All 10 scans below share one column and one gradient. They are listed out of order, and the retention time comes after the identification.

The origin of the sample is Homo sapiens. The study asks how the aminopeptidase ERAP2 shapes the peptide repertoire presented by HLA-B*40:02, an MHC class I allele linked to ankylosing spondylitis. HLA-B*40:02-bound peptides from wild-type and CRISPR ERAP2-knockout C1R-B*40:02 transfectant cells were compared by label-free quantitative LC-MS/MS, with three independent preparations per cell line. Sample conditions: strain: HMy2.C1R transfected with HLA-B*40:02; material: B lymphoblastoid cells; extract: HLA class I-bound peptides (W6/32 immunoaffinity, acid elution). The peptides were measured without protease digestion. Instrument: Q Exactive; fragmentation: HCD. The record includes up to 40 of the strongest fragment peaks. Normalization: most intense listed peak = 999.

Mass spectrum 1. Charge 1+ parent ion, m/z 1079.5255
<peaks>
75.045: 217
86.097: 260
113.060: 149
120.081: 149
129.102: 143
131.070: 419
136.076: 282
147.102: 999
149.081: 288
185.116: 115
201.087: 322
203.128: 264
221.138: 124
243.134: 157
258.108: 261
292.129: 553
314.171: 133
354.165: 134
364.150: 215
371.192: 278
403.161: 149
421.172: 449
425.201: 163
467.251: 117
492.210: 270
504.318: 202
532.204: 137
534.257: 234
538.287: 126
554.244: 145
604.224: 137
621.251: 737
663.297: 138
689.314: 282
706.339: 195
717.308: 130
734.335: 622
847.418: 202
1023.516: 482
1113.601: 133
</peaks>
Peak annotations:
b2 +AE: 201.087
b3 +Y: 364.150
b4 +Q: 492.210
b5 +E: 621.251
b6 +L: 734.335
b7 +L: 847.418
b5-17: 604.224
b6-17: 717.308
a6: 706.339
QEL internal: 371.192
EYQ-18 internal: 403.161
EYQ internal: 421.172
YQEL internal: 534.257
Imm-L/I: 86.097
Imm-Y: 136.076
Peptide call: AEYQELLDV, probability 99%
RT (min): 87.8

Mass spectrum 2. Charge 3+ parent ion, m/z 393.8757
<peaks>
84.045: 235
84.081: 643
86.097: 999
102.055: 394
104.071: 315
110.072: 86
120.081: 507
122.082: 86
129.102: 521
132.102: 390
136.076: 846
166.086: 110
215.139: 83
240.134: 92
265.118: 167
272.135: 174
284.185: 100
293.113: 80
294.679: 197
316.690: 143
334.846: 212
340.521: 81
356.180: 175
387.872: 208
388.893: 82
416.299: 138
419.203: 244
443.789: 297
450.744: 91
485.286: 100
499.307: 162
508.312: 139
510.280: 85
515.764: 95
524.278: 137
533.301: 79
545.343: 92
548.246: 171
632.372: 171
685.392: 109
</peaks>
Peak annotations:
y1 +L: 132.102
y3 +KR: 416.299
y4 +E: 545.343
y5 +S: 632.372
y5^2: 316.690
b2 +RD: 272.135
b3 +F: 419.203
b4 +E: 548.246
precursor-18^3: 387.872
Imm-E-18: 84.045
Imm-K-17: 84.081
Imm-L/I: 86.097
Imm-E: 102.055
Imm-F: 120.081
Peptide call: RDFESEKRL, probability 99%
RT (min): 30.6

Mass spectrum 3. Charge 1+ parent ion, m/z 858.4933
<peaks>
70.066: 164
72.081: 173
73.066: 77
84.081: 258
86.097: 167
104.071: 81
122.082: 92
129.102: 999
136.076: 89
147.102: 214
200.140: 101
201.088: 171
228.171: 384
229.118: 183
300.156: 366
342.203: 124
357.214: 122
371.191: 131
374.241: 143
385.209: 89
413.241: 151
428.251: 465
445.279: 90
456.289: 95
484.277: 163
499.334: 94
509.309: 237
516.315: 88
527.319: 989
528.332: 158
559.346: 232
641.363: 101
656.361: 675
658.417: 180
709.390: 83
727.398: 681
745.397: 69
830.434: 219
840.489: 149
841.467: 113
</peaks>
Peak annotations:
y5: 559.346
y6 +V: 658.417
b2 +AE: 201.088
b3 +V: 300.156
b4 +K: 428.251
b5 +V: 527.319
b6 +E: 656.361
b7 +A: 727.398
y4-18: 413.241
b5-18: 509.309
b7-18: 709.390
precursor-18: 840.489
precursor-17: 841.467
VK internal: 228.171
EV internal: 229.118
EVK internal: 357.214
Imm-V: 72.081
Imm-K-17: 84.081
Imm-L/I: 86.097
Peptide call: AEVKVEAI, probability 99%
RT (min): 47.9

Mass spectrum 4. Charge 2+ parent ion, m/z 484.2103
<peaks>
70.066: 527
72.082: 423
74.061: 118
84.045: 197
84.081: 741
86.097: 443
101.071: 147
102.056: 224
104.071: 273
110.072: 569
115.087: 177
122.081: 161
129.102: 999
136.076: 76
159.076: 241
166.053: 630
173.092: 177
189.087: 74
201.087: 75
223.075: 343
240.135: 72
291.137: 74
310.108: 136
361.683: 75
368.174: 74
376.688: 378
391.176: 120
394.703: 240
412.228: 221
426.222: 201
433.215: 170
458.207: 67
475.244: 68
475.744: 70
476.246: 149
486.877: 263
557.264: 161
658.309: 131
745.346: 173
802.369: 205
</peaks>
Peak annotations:
y1 +M(ox): 166.053
y2 +G: 223.075
y3 +S: 310.108
b4: 458.207
b5 +V: 557.264
b6 +T: 658.309
b7 +S: 745.346
b8 +G: 802.369
y2-64: 159.076
Imm-V: 72.082
Imm-T: 74.061
Imm-E-18: 84.045
Imm-E: 102.056
Peptide call: REGDVTSGM(ox), probability 99%
RT (min): 13.9

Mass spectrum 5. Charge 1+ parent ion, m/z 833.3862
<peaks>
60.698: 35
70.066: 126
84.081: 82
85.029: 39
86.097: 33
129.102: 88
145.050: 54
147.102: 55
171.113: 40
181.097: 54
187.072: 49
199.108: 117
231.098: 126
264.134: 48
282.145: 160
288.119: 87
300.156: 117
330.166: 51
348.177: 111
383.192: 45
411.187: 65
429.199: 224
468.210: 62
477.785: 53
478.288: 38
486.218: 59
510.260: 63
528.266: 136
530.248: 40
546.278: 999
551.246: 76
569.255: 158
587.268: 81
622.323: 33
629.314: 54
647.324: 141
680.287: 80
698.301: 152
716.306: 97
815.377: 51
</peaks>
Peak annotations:
y3 +TEV: 348.177
y5 +PT: 546.278
y6 +T: 647.324
b2 +GE: 187.072
b3 +T: 288.119
b5 +PT: 486.218
b6 +T: 587.268
b7 +E: 716.306
y3-18: 330.166
y5-18: 528.266
y6-18: 629.314
b5-18: 468.210
b6-18: 569.255
b7-18: 698.301
precursor-18: 815.377
TP-28 internal: 171.113
TP-18 internal: 181.097
TP internal: 199.108
ET internal: 231.098
TPT-18 internal: 282.145
TPT internal: 300.156
ETPT internal: 429.199
Imm-P: 70.066
Peptide call: GETPTTEV, probability 99%
RT (min): 35.8

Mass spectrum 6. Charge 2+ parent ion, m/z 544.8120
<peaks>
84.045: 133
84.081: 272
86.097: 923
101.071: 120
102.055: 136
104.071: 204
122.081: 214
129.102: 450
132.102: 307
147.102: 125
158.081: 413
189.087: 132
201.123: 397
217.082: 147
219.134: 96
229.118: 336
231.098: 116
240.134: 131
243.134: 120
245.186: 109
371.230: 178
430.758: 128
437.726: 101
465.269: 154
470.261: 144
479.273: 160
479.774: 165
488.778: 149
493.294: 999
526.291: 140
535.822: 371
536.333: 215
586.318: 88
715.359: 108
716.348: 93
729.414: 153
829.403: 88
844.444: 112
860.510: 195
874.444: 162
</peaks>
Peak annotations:
y1 +L: 132.102
y2 +I: 245.186
y7: 860.510
y7^2: 430.758
b2 +VE: 229.118
b6: 716.348
b7 +K: 844.444
y6-18^2: 371.230
b8-18^2: 470.261
a2: 201.123
Imm-E-18: 84.045
Imm-K-17: 84.081
Imm-L/I: 86.097
Imm-E: 102.055
Peptide call: VETEKEKIL, probability 99%
RT (min): 35.5

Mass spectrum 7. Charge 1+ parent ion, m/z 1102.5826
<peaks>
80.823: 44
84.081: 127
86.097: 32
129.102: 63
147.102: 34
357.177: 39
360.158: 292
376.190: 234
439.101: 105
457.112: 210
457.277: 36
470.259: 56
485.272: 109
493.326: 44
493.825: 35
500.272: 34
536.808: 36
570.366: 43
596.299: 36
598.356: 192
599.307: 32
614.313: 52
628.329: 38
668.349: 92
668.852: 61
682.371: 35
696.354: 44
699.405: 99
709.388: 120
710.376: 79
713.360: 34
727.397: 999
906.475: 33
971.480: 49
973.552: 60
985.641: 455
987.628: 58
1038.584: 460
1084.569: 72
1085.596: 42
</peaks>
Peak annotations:
y3 +PM(ox)L: 376.190
b4: 485.272
b5 +L: 598.356
b6 +E: 727.397
b8 +PM(ox): 971.480
b6-18: 709.388
b6-17: 710.376
a4: 457.277
a6: 699.405
precursor-64: 1038.584
precursor-18: 1084.569
EQV internal: 357.177
EQVL internal: 470.259
Imm-K-17: 84.081
Imm-L/I: 86.097
Peptide call: KEQVLEPM(ox)L, probability 99%
RT (min): 59.0

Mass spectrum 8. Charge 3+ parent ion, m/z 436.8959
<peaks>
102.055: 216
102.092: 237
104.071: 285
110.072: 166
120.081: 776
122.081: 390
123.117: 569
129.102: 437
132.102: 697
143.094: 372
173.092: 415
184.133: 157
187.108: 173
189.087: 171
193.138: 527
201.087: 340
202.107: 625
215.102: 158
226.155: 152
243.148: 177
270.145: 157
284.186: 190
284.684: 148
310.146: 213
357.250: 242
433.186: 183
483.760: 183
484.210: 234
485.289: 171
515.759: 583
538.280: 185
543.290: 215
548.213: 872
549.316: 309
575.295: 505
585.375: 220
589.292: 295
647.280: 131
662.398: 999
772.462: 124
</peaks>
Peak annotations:
y1 +L: 132.102
y4 +RNF: 549.316
y5 +I: 662.398
b3 +REM(ox): 433.186
b4 +D: 548.213
b5 +V: 647.280
b8^2 +IRN: 515.759
b9^2 +F: 589.292
Imm-E: 102.055
Imm-F: 120.081
Peptide call: REM(ox)DVIRNFL, probability 99%
RT (min): 73.9

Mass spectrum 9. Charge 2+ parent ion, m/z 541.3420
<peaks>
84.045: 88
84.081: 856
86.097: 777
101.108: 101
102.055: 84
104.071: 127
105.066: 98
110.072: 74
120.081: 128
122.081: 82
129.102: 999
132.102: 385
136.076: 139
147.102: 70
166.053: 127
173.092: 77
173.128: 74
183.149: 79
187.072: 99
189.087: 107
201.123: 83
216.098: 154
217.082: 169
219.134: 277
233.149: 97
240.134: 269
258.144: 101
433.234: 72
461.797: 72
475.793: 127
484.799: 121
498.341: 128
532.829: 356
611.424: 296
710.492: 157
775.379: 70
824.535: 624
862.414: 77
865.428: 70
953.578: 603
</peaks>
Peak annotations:
y1 +L: 132.102
y4 +RPI: 498.341
y5 +I: 611.424
y6 +V: 710.492
y7 +N: 824.535
y8 +E: 953.578
b2 +KE: 258.144
b8^2: 475.793
b2-18: 240.134
a1: 101.108
precursor-17^2: 532.829
Imm-E-18: 84.045
Imm-K-17: 84.081
Imm-L/I: 86.097
Imm-E: 102.055
Peptide call: KENVIRPIL, probability 99%
RT (min): 54.9

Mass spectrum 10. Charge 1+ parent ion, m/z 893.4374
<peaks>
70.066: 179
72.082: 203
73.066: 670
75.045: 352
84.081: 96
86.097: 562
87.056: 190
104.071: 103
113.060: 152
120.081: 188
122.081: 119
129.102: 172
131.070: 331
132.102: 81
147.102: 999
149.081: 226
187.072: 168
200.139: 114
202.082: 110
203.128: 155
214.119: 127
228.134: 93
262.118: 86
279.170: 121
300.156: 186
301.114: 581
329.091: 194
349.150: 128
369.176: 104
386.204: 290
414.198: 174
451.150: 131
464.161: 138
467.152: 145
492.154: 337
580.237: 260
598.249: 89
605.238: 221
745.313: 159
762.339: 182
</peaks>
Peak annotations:
y1 +L: 132.102
y2 +F: 279.170
b2 +GE: 187.072
b3 +N: 301.114
b4 +I: 414.198
b7 +SNF: 762.339
b6-17: 598.249
b7-17: 745.313
a4: 386.204
SNF internal: 349.150
Imm-L/I: 86.097
Imm-N: 87.056
Imm-F: 120.081
Peptide call: GENISNFL, probability 99%
RT (min): 87.3